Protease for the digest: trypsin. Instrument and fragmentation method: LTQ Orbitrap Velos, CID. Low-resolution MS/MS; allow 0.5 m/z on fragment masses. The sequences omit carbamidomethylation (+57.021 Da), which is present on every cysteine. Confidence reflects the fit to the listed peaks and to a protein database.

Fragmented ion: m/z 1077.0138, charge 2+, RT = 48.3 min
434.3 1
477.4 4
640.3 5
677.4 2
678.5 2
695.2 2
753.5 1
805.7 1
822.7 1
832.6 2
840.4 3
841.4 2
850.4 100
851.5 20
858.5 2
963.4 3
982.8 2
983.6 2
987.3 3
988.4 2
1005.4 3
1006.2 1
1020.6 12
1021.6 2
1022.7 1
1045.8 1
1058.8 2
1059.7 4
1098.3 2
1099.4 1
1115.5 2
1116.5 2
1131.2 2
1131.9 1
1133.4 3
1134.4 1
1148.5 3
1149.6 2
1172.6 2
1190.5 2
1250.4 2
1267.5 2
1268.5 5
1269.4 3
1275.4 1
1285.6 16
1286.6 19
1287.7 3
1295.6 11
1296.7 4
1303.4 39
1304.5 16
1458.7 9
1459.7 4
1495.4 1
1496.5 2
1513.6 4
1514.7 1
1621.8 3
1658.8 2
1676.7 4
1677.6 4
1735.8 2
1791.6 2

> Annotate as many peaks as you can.
477.4 y4+, 640.3 y5+ +Y, 850.4 y7+ +PL, 963.4 y8+ +I, 1020.6 y9+ +G, 1148.5 y10+ +Q, 1295.6 y11+ +F, 1458.7 y12+ +Y, 1621.8 y13+ +Y, 695.2 b6+, 858.5 b7+ +Y, 1005.4 b8+ +F, 1133.4 b9+ +Q, 1190.5 b10+ +G, 1303.4 b11+ +I, 1513.6 b13+ +PL, 1676.7 b14+ +Y, 840.4 b7-H2O+, 987.3 b8-H2O+, 1115.5 b9-H2O+, 1116.5 b9-NH3+, 1285.6 b11-H2O+, 1286.6 b11-NH3+, 1658.8 b14-H2O+, 851.5 y7+ iso1, 1006.2 b8+ iso1, 1021.6 y9+ iso1, 1134.4 b9+ iso1, 1149.6 y10+ iso1, 1287.7 b11-NH3+ iso1, 1296.7 y11+ iso1, 1304.5 b11+ iso1, 1459.7 y12+ iso1, 1514.7 b13+ iso1, 1677.6 b14+ iso1

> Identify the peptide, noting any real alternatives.
TSQTNYYFQGIPLYDQSK
Confidence: 0.99

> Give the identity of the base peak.
m/z 850.4: y7+, the last 7 residues (PLYDQSK), charge 1+.